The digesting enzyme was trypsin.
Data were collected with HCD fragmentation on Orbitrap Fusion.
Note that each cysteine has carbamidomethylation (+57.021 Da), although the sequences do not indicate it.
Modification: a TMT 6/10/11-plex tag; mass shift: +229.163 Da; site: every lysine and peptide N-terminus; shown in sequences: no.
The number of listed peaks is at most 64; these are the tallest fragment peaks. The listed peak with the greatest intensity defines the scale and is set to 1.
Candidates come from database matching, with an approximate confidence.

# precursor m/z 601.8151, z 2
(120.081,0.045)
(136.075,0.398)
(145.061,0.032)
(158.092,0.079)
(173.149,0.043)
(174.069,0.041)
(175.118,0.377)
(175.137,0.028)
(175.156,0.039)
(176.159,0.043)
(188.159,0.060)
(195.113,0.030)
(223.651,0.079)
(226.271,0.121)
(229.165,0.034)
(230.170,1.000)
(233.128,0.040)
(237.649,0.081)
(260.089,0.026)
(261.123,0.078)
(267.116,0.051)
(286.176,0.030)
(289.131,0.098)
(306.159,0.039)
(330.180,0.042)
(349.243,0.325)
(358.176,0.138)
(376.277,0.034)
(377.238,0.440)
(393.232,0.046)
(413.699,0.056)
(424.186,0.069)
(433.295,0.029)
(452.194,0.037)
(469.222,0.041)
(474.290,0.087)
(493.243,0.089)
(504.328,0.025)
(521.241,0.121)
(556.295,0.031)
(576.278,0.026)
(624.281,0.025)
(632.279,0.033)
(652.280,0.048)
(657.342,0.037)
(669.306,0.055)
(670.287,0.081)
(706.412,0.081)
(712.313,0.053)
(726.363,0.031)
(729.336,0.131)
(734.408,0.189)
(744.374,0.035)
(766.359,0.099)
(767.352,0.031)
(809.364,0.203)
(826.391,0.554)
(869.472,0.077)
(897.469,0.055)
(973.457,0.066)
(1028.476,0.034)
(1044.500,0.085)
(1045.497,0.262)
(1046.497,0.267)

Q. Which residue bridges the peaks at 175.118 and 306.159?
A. The two peaks differ by 131.041; this matches methionine (M), residue mass 131.040.

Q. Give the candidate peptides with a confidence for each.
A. FPPYYMR
Reliability: 99%
Could also be: -

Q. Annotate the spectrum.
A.
mz,ion
120.081,Imm-F
136.075,Imm-Y
158.092,y1-NH3
175.118,y1
195.113,int. PP
230.170,cleaved tag
233.128,int. PY-CO
261.123,int. PY
289.131,y2-NH3
306.159,y2
349.243,a1
358.176,int. PPY
377.238,b1
413.699,y6++
424.186,int. PYY
452.194,y3-NH3
469.222,y3
474.290,b2
521.241,int. PPYY
632.279,y4
652.280,int. PPYYM
706.412,a4
712.313,y5-NH3
729.336,y5
734.408,b4
809.364,y6-NH3
826.391,y6
869.472,a5
897.469,b5